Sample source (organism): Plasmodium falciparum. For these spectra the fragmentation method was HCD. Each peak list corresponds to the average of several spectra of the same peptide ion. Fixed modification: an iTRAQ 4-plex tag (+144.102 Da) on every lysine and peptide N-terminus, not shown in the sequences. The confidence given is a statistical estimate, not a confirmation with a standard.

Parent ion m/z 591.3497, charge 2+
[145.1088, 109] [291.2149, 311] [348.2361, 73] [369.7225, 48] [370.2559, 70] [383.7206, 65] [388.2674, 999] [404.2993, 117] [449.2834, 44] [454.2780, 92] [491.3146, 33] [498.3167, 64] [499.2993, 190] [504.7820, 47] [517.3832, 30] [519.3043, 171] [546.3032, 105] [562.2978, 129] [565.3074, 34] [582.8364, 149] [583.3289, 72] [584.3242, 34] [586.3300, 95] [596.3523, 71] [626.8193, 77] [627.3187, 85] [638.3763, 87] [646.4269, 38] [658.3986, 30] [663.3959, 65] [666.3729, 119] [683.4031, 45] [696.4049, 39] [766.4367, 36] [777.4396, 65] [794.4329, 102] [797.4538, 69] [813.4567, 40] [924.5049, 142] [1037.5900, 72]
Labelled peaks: intact tag (145.1088), y1 (291.2149), y2-H2O (370.2559), y2 (388.2674), a3 (491.3146), y3-H2O (498.3167), y3-NH3 (499.2993), b3 (519.3043), precursor-NH3^2 (582.8364), precursor-NH3^2 iso1 (583.3289), a4 (638.3763), y4 (663.3959), b4 (666.3729), a5 (766.4367), y5 (777.4396), b5 (794.4329), y6 (924.5049)
Suggested sequence: IFNFQPK (almost certain)
Elemental formula: C52[13C]6H88N12[15N]2O12
Theoretical neutral mass: 1180.6848 Da
Share of listed intensity explained: 65%
Order not fixed by the main ion series: none